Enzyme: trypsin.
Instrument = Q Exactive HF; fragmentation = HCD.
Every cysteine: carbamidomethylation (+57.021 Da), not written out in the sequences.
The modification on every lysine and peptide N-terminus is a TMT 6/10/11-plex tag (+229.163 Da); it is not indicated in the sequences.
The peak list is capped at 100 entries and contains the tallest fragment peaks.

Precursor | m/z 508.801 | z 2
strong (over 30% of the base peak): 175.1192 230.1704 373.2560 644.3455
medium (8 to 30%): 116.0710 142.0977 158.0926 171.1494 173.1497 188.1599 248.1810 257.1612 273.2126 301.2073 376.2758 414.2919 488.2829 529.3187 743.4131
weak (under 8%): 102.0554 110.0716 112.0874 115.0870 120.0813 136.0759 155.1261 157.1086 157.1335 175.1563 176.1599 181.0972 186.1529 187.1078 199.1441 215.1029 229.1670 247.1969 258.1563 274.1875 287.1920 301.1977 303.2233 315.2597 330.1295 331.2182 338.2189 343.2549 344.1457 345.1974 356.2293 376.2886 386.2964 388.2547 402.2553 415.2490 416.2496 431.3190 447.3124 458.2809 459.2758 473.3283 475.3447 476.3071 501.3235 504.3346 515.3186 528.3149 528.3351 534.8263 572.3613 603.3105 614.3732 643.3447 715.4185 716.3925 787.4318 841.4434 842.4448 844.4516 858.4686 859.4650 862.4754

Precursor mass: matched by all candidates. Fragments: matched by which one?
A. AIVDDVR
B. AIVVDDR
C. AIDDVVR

C
b and y ions with a match: 7 for A, 5 for B and 11 for C.

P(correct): 0.95
Peak assignments: imm. R-NH3 at 112.0874, y1-H2O at 157.1086, y1-NH3 at 158.0926, internal-VV-CO at 171.1494, y1 at 175.1192, internal-DV-CO at 187.1078, internal-VV at 199.1441, internal-DV at 215.1029, tag ion at 230.1704, y2-NH3 at 257.1612, a1 at 273.2126, y2 at 274.1875, b1 at 301.2073, internal-DDV at 330.1295, internal-IDD at 344.1457, y3-NH3 at 356.2293, y3 at 373.2560, a2 at 386.2964, b2 at 414.2919, y4 at 488.2829, a3 at 501.3235, b3 at 529.3187, y5 at 603.3105, b4 at 644.3455, a5 at 715.4185, y6 at 716.3925, b5 at 743.4131